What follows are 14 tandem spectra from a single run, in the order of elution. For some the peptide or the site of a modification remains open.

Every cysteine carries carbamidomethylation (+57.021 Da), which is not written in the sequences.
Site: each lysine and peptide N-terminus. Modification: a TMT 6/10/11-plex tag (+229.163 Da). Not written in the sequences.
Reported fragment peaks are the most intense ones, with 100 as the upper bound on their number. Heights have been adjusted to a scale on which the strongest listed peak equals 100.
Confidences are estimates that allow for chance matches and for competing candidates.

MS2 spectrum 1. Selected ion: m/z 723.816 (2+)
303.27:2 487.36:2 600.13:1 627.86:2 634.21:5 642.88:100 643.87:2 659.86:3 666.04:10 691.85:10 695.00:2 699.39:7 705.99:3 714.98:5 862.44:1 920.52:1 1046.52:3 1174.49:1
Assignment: QEM(ox)QSAGS(ph)QR (prob. 0.75); or QEM(ox)QS(ph)AGSQR (prob. 0.15)
From protein: Heterogeneous nuclear ribonucleoprotein A3 (HNRNPA3, P51991); Location: 205-214
Annotation (first sequence): {"303.27": "y2", "487.36": "b2", "634.21": "b3", "714.98": "prec-H2O^2", "862.44": "y8-H3PO4", "920.52": "b6", "1046.52": "b8-H3PO4", "1174.49": "b9-H3PO4"}

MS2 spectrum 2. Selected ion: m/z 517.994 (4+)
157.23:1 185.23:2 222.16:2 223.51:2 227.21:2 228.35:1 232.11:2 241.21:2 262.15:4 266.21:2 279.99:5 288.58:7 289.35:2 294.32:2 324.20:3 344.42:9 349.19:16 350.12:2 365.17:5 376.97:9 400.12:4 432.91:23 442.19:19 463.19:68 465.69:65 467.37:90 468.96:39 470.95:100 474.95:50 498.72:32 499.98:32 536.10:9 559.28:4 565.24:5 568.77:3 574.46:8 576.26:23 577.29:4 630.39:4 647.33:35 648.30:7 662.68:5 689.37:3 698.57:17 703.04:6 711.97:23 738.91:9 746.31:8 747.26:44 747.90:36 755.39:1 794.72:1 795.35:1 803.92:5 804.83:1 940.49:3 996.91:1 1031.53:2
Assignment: NHS(ph)GS(ph)RTPPVALNSSR (prob. 0.50); or NHSGS(ph)RT(ph)PPVALNSSR (prob. 0.25); or NHS(ph)GSRT(ph)PPVALNSSR (prob. 0.20)
From protein: Serine/arginine repetitive matrix protein 2 (SRRM2, Q9UQ35); Location: 2098-2113
Annotation (first sequence): {"241.21": "b2^2", "262.15": "y2", "288.58": "y5^2", "324.20": "y6^2", "349.19": "y3", "350.12": "y3 13C", "376.97": "b8-H3PO4^3", "463.19": "y4", "465.69": "b6-H3PO4^2", "470.95": "y9^2", "474.95": "b10^3 or y13^3", "498.72": "b11^3", "559.28": "y5-NH3", "576.26": "y5", "577.29": "y5 13C", "647.33": "y6", "648.30": "b3", "698.57": "b11-H3PO4^2", "711.97": "b10^2", "747.26": "b11^2", "803.92": "b12^2", "940.49": "y9", "1031.53": "b7-H3PO4"}

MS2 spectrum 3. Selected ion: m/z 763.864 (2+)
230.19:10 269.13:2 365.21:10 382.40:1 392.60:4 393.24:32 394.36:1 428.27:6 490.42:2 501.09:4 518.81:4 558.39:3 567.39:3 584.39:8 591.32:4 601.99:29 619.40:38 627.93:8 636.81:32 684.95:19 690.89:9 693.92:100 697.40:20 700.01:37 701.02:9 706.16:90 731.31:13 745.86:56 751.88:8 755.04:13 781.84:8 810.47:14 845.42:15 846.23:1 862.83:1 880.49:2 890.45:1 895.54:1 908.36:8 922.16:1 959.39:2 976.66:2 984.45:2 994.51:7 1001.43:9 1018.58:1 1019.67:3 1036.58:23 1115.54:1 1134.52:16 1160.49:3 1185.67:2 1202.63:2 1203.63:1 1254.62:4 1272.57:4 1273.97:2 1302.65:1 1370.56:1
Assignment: YPEPERPSS(ph)R (prob. 0.85); or YPEPERPS(ph)SR (prob. 0.15)
Bond coverage: 5 of 9; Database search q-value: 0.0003; From protein: Protein transport protein Sec16A (SEC16A, O15027); Location: 1215-1224
Annotation (first sequence): {"365.21": "a1", "393.24": "b1", "394.36": "b1 13C", "428.27": "y4-H3PO4", "518.81": "y9-H3PO4^2", "584.39": "y5-H3PO4", "591.32": "a3", "619.40": "b3", "627.93": "b9-H3PO4^2", "755.04": "prec-H2O^2", "810.47": "y7-H3PO4", "845.42": "b5", "846.23": "b5 13C", "908.36": "y7", "984.45": "b6-NH3", "1001.43": "b6", "1036.58": "y9-H3PO4", "1134.52": "y9", "1185.67": "b8", "1254.62": "b9-H3PO4"}

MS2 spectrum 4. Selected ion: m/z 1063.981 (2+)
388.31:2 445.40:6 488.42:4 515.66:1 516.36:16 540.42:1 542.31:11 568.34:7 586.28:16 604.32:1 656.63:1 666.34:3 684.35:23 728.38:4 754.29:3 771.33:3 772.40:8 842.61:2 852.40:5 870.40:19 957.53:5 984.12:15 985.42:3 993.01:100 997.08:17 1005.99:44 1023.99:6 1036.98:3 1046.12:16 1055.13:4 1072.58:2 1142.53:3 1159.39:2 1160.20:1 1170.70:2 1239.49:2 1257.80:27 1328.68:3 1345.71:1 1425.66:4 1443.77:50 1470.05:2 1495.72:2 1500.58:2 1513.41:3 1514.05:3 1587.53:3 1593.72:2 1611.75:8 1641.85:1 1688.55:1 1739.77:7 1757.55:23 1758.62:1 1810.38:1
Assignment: SAGAPASVSGQDADGSTS(ph)PR (prob. 0.95)
Bond coverage: 8 of 19; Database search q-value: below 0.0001; From protein: Megakaryocyte-associated tyrosine-protein kinase (MATK, P42679); Location: 484-503
Annotation: {"388.31": "b2", "445.40": "b3", "488.42": "a4", "516.36": "b4", "586.28": "y6-H3PO4", "684.35": "y6 or b6", "771.33": "b7", "772.40": "y8-H3PO4", "870.40": "y8", "957.53": "b9", "985.42": "y9", "1055.13": "prec-H2O^2", "1072.58": "y11-H3PO4", "1142.53": "b11", "1159.39": "y12-H3PO4", "1160.20": "y12-H3PO4 13C", "1257.80": "b12", "1328.68": "b13", "1345.71": "y14-H3PO4", "1443.77": "y14 or b14", "1593.72": "y16-H2O", "1611.75": "y16", "1641.85": "y18-H3PO4", "1739.77": "y18"}

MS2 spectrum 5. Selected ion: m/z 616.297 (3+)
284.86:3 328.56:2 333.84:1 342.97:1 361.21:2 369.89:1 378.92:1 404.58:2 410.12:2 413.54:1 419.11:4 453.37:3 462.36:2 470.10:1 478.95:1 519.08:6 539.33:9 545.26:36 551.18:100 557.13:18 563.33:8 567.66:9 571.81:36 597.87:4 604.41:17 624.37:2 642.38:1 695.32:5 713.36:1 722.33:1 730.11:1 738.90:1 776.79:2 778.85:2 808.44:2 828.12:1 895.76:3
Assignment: RLS(ph)STS(ph)LASGHSVR (prob. 0.30); or RLS(ph)STSLAS(ph)GHSVR (prob. 0.25); or RLSS(ph)TS(ph)LASGHSVR (prob. 0.10); or RLSS(ph)TSLAS(ph)GHSVR (prob. 0.10)
Annotation (first sequence): {"284.86": "b3-H3PO4^2", "361.21": "y3", "519.08": "b7-H3PO4^2", "567.66": "b7^2", "597.87": "b9-H3PO4^2", "624.37": "y6-H2O"}

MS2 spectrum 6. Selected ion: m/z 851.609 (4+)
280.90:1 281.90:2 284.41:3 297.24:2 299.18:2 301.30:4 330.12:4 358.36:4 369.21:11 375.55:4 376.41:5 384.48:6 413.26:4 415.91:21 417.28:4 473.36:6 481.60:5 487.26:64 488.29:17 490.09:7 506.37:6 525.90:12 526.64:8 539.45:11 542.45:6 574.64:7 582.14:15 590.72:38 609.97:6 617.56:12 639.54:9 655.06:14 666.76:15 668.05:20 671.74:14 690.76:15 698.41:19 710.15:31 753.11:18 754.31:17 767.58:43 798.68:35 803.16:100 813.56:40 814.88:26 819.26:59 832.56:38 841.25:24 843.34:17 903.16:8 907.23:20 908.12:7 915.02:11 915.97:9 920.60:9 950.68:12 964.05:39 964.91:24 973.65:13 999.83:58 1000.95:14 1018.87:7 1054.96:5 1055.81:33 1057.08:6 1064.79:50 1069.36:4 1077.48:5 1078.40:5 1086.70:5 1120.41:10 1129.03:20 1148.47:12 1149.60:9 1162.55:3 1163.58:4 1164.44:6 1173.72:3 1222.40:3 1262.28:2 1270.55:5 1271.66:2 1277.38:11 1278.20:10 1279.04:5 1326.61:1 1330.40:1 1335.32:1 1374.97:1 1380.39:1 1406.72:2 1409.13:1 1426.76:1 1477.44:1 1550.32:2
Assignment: AGEPNS(ph)PDAEEANS(ph)PDVTAGCDPAGVHPPR (prob. 0.85); or AGEPNS(ph)PDAEEANSPDVT(ph)AGCDPAGVHPPR (prob. 0.15)
Bond coverage: 17 of 29; From protein: RNA cytosine C(5)-methyltransferase NSUN2 (NSUN2, Q08J23); Location: 738-767
Annotation (first sequence): {"301.30": "b1", "330.12": "a2", "358.36": "b2", "369.21": "y3", "415.91": "y8^2", "473.36": "y9^2", "487.26": "b3", "506.37": "y4", "539.45": "b8^2", "617.56": "y12^2", "639.54": "b10^2", "666.76": "y19^3", "668.05": "y13^2", "698.41": "b5", "767.58": "b6-H3PO4", "907.23": "y17^2", "915.02": "y18-H3PO4^2", "950.68": "y19-H3PO4^2", "964.05": "y18^2", "999.83": "y19^2", "1054.96": "y20-H2O^2", "1077.48": "b8", "1078.40": "b8 13C", "1120.41": "a9 or y21-NH3^2", "1148.47": "b9", "1149.60": "b9 13C", "1162.55": "y11", "1277.38": "b10", "1278.20": "b10 13C", "1406.72": "b11"}

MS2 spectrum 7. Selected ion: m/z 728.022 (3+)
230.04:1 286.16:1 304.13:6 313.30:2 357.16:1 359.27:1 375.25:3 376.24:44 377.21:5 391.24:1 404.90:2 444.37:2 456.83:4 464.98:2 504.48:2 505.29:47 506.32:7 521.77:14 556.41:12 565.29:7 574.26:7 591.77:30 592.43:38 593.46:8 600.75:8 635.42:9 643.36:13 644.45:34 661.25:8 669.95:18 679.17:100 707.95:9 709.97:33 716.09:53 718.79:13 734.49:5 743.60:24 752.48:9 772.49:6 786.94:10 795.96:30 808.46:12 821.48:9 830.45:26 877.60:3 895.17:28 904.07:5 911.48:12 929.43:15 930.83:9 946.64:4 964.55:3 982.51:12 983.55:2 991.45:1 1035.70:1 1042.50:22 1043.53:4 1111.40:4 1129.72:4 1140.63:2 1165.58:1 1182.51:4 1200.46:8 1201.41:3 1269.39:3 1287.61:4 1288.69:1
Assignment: TGSSS(ph)SILSASSESSEK (prob. 0.30); or TGS(ph)SSSILSASSESSEK (prob. 0.25); or TGSS(ph)SSILSASSESSEK (prob. 0.25); or T(ph)GSSSSILSASSESSEK (prob. 0.10)
From protein: Adenomatous polyposis coli protein (APC, P25054); Location: 2567-2583
Annotation (first sequence): {"376.24": "y1", "377.21": "y1 13C", "505.29": "y2", "506.32": "y2 13C", "521.77": "b8^2", "556.41": "b9-H2O^2", "565.29": "b9^2", "574.26": "y3-H2O", "591.77": "b10-H2O^2", "592.43": "y3", "593.46": "y3 13C", "600.75": "b10^2", "635.42": "b11-H2O^2", "644.45": "b11^2", "743.60": "b13-H2O^2", "752.48": "b13^2", "786.94": "b14-H2O^2", "795.96": "b14^2", "808.46": "y5", "830.45": "b15-H2O^2", "895.17": "b16-H2O^2", "904.07": "b16^2", "911.48": "b7-H2O", "929.43": "b7", "964.55": "y7-H2O", "982.51": "y7", "983.55": "y7 13C", "1042.50": "b8", "1043.53": "b8 13C", "1140.63": "y9", "1182.51": "b10-H2O", "1200.46": "b10", "1201.41": "b10 13C", "1287.61": "b11", "1288.69": "b11 13C"}

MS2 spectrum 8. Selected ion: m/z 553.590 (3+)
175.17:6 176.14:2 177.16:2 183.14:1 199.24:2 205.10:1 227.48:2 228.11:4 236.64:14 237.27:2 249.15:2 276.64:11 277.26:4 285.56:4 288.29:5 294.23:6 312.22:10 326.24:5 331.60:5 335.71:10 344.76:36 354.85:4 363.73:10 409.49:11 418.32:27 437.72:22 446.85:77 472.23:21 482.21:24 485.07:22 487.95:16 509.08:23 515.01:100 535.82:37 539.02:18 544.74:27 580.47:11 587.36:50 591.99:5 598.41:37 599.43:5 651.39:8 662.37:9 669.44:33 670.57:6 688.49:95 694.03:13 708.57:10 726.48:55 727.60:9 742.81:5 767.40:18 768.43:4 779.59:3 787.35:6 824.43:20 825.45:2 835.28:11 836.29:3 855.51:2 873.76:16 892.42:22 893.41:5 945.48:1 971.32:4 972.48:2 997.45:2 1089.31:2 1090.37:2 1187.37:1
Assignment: VSS(ph)LAGFTDCHR (prob. 0.60); or VS(ph)SLAGFTDCHR (prob. 0.40)
From protein: Transient receptor potential cation channel subfamily M member 7 (TRPM7, Q96QT4); Location: 1475-1486
Annotation (first sequence): {"175.17": "y1", "236.64": "y3^2", "312.22": "y2", "344.76": "y5^2", "363.73": "b6-H3PO4^2", "418.32": "y6^2", "437.72": "y7-H2O^2 or b7-H3PO4^2", "446.85": "y7^2", "472.23": "y3", "482.21": "y8^2", "487.95": "b8-H3PO4^2", "539.02": "y9^2", "587.36": "y4", "598.41": "b4-H3PO4", "599.43": "b4-H3PO4 13C", "669.44": "b5-H3PO4", "670.57": "b5-H3PO4 13C", "688.49": "y5", "694.03": "b11-H3PO4^2", "726.48": "b6-H3PO4", "727.60": "b6-H3PO4 13C", "742.81": "b11^2", "767.40": "b5", "768.43": "b5 13C", "824.43": "b6", "825.45": "b6 13C", "835.28": "y6", "836.29": "y6 13C", "892.42": "y7", "893.41": "y7 13C"}

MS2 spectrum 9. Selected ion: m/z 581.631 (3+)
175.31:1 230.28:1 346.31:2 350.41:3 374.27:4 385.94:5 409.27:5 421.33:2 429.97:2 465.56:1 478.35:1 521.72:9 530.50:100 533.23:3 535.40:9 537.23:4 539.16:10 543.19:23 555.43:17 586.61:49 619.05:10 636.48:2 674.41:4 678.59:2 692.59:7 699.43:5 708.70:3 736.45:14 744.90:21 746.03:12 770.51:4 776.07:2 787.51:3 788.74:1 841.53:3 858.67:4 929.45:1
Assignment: GSPDLAALRGS(ph)FSR (prob. 0.95)
Bond coverage: 5 of 13; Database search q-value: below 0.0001; From protein: Probable ribonuclease ZC3H12D (ZC3H12D, A2A288); Location: 335-348
Annotation: {"374.27": "b2", "409.27": "y3", "478.35": "y4-H3PO4", "530.50": "y10-H3PO4^2", "535.40": "y5-H3PO4", "619.05": "b11-H3PO4^2", "636.48": "y12-H3PO4^2", "692.59": "b12-H3PO4^2", "699.43": "b5", "770.51": "b6", "776.07": "b13-H2O^2", "841.53": "b7"}

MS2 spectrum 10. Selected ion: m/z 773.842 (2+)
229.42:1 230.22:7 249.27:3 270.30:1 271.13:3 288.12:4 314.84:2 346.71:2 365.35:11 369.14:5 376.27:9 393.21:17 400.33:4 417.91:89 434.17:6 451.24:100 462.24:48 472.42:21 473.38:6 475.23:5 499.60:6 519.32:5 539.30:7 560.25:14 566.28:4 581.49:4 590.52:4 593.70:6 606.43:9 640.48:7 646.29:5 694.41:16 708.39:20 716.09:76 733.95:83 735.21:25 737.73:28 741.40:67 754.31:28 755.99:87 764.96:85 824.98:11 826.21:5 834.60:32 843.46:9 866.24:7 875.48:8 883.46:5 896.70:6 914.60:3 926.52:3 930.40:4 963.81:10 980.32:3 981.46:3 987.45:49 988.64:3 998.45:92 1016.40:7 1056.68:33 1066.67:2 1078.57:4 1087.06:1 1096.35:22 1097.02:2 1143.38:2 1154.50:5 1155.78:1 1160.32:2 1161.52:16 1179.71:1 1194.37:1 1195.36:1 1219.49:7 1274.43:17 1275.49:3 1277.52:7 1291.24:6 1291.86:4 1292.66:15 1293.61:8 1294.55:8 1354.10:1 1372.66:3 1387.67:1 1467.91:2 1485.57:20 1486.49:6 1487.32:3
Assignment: YS(ph)GSYNDYLR (prob. 0.99)
Bond coverage: 8 of 9; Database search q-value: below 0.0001; From protein: RNA-binding protein 14 (RBM14, Q96PK6); Location: 648-657
Annotation: {"271.13": "y2-NH3", "288.12": "y2", "365.35": "a1", "393.21": "b1", "434.17": "y3-NH3", "451.24": "y3", "462.24": "b2-H3PO4", "519.32": "b3-H3PO4", "560.25": "b2", "566.28": "y4", "606.43": "b4-H3PO4", "764.96": "prec-H2O^2", "843.46": "y6", "883.46": "b6-H3PO4", "930.40": "y7", "987.45": "y8", "988.64": "y8 13C", "998.45": "b7-H3PO4", "1096.35": "b7", "1154.50": "y9", "1161.52": "b8-H3PO4", "1274.43": "b9-H3PO4", "1275.49": "b9-H3PO4 13C", "1372.66": "b9"}

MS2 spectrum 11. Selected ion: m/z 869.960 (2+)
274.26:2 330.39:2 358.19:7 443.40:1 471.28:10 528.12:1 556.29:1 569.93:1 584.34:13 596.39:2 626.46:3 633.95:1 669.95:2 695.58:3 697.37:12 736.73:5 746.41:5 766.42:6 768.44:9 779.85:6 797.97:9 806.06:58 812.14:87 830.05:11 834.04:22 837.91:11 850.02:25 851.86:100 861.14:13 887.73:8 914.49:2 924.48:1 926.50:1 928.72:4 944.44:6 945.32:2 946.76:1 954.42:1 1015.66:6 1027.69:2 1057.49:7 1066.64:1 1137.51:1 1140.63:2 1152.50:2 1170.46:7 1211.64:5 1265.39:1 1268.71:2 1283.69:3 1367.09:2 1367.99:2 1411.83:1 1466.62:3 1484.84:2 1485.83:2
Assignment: QILIACSPVSS(ph)VR (prob. 0.50); or QILIACSPVS(ph)SVR (prob. 0.45)
From protein: Deoxynucleotidyltransferase terminal-interacting protein 2 (DNTTIP2, Q5QJE6); Location: 111-123
Annotation (first sequence): {"358.19": "b1", "471.28": "b2", "528.12": "y4", "584.34": "b3", "626.46": "y6-H3PO4", "697.37": "b4", "768.44": "b5", "861.14": "prec-H2O^2", "944.44": "y9-H3PO4", "945.32": "y9-H3PO4 13C", "1015.66": "b7", "1057.49": "y10-H3PO4", "1137.51": "y10-H2O", "1170.46": "y11-H3PO4", "1211.64": "b9", "1268.71": "y11", "1283.69": "y12-H3PO4"}

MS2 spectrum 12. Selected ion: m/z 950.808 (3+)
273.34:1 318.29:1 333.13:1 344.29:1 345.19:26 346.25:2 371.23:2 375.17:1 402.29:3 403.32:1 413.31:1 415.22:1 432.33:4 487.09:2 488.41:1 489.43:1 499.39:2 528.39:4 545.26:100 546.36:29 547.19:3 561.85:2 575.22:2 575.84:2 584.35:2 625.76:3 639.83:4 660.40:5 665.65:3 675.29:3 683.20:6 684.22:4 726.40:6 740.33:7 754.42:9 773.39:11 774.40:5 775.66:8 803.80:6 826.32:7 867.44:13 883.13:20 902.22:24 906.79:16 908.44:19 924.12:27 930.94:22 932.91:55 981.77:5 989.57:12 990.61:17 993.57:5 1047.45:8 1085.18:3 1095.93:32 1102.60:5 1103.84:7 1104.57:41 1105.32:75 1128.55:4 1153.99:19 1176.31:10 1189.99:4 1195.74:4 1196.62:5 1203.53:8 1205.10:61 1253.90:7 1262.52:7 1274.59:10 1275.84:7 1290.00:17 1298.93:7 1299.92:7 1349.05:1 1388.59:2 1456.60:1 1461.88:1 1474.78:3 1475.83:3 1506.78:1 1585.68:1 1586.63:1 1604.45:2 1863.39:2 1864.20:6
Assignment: DGPPSALGS(ph)RESLATLSELDLGAER (prob. 0.90); or DGPPSALGSRES(ph)LATLSELDLGAER (prob. 0.05)
Bond coverage: 14 of 24; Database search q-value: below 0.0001; From protein: RAS protein activator like-3 (RASAL3, Q86YV0); Location: 220-244
Annotation (first sequence): {"345.19": "b1", "375.17": "y3", "402.29": "b2", "545.26": "y5", "546.36": "y5 13C", "639.83": "b11-H3PO4^2", "660.40": "y6", "726.40": "a6", "740.33": "b13-H3PO4^2", "754.42": "b6", "773.39": "y7", "774.40": "y7 13C", "775.66": "b14-H3PO4^2", "867.44": "b7", "989.57": "y9", "990.61": "b18-H3PO4^2", "993.57": "b9-H3PO4", "1095.93": "b19^2", "1102.60": "y10", "1104.57": "b20-H3PO4^2", "1128.55": "y21^2", "1153.99": "b20^2", "1176.31": "y23-H3PO4^2 or y22^2", "1203.53": "y11", "1205.10": "y24-H3PO4^2", "1274.59": "y12", "1290.00": "b24-H3PO4^2", "1474.78": "y14"}

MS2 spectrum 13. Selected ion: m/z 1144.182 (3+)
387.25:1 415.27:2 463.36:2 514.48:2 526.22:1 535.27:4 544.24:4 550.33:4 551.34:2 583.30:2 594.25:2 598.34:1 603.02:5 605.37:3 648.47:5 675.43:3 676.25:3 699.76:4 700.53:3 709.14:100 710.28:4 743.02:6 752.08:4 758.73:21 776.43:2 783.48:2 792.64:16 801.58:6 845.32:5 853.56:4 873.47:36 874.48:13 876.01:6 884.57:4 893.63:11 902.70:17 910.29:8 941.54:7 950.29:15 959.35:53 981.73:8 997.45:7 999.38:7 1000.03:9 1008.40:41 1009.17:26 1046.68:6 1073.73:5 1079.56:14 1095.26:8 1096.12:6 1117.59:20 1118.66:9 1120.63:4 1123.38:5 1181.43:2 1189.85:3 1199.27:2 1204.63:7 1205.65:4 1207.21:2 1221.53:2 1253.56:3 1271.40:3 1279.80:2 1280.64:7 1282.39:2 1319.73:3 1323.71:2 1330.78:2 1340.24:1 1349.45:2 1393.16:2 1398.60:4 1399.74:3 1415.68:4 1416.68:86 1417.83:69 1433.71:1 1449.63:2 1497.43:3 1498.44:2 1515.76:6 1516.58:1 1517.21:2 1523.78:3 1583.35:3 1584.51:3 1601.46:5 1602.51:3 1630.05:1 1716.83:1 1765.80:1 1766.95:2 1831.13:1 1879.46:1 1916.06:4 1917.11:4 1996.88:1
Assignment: TCNS(ph)PQNSTDSVSDIVPDSPFPGALGSDTR (prob. 0.70); or TCNSPQNSTDS(ph)VSDIVPDSPFPGALGSDTR (prob. 0.10); or TCNSPQNS(ph)TDSVSDIVPDSPFPGALGSDTR (prob. 0.05)
Annotation (first sequence): {"535.27": "y5", "603.02": "y12^2", "605.37": "b3", "648.47": "y6", "709.14": "y14^2", "758.73": "y15^2", "776.43": "y8", "873.47": "y9", "874.48": "y9 13C", "959.35": "b16-H3PO4^2", "997.45": "b6", "1000.03": "y20-H2O^2", "1008.40": "b16^2", "1117.59": "y11", "1118.66": "y11 13C", "1204.63": "y12", "1205.65": "y12 13C", "1319.73": "y13", "1398.60": "y14-H2O", "1416.68": "y14", "1417.83": "y14 13C", "1515.76": "y15", "1516.58": "y15 13C"}

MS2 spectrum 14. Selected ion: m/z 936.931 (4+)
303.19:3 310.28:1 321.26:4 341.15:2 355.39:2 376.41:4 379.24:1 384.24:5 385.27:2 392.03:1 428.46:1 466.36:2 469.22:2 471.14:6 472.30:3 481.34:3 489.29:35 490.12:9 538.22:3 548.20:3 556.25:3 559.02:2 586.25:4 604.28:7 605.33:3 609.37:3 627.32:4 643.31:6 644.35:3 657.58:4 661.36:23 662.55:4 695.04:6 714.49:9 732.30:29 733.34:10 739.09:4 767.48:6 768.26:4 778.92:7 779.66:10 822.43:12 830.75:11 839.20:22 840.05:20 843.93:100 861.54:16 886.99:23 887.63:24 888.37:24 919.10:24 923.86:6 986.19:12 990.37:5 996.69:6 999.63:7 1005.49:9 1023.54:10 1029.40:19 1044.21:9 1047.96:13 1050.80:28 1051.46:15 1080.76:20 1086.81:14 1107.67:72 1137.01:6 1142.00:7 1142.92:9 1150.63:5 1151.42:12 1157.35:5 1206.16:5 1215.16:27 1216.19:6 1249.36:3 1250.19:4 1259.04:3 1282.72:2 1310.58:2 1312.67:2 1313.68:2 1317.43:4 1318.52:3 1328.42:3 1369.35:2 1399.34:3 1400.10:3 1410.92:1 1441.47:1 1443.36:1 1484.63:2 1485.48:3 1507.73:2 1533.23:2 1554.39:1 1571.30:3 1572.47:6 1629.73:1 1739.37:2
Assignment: LITSFLELHCLESPTELSQSS(ph)DSEAGDPASQS (prob. 0.35); or LITSFLELHCLESPTELSQSSDS(ph)EAGDPASQS (prob. 0.20); or LITSFLELHCLESPTELSQS(ph)SDSEAGDPASQS (prob. 0.15); or LITSFLELHCLESPTELS(ph)QSSDSEAGDPASQS (prob. 0.15)
From protein: Cytochrome b-245 chaperone 1 (CYBC1, Q9BQA9); Location: 156-187
Annotation (first sequence): {"303.19": "y3-H2O", "321.26": "y3", "489.29": "y5", "490.12": "y5 13C", "586.25": "y6-H2O", "604.28": "y6", "605.33": "y6 13C", "643.31": "y7-H2O", "661.36": "y7", "662.55": "y7 13C", "714.49": "y8-H2O or y14-H2O^2", "732.30": "y8", "733.34": "y8 13C", "843.93": "b12^2", "861.54": "y9", "886.99": "b13^2", "986.19": "b15^2", "1050.80": "b16^2", "1150.63": "b18^2", "1317.43": "y13", "1318.52": "y13 13C", "1399.34": "b22^2", "1571.30": "b26^2"}

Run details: The sample analysed here came from Homo sapiens. The study asks which protein expression and phosphorylation changes follow microtubule depolymerization by vincristine in G1-phase primary acute lymphoblastic leukemia cells. Elutriated G1 cells were treated with vehicle or vincristine for 12 h, with or without palbociclib pretreatment to block death induction, in biological triplicate and measured by TMT-multiplexed phosphoproteomics and total proteomics. Sample conditions: strain: ALL-5 primary acute lymphoblastic leukemia cells; material: cells (G1 phase, elutriated); health: acute lymphoblastic leukemia; medium: Iscove's Modified Dulbecco's Medium with supplements; extract: phosphopeptide enriched (TiO2 and Fe-NTA). Proteins were cut into peptides with trypsin. The data come from Orbitrap Fusion Lumos. Low-resolution MS/MS; allow 0.5 m/z on fragment masses.